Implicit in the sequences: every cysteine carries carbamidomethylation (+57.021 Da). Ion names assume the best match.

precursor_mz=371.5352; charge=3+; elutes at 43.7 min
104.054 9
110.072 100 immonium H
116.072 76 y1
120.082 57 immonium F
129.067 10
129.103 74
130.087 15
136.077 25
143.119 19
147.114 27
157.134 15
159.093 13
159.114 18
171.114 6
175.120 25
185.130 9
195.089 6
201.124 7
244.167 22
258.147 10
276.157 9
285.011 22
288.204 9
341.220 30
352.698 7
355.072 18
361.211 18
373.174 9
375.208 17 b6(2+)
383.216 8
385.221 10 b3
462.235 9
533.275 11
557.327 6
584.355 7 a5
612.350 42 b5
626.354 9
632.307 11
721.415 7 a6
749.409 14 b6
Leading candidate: LRDVQHFTP 99%
Elemental formula: C50H77N15O14 | Matched intensity: 41% | Bonds covered: 4 of 8 | From protein: NAD-dependent epimerase/dehydratase domain-containing protein (CAALFM_C301610WA, A0A1D8PJA6) | Position in protein: 378-386 | Protein's organism: Candida albicans | Neutral mass: 1111.584 Da

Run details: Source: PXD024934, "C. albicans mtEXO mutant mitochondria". Biological source: Candida albicans. Sample details: material: isolated mitochondria; extract: FASP trypsin digest. The digestion used trypsin. Fragmentation was carried out by HCD, with LTQ Orbitrap Elite as the instrument.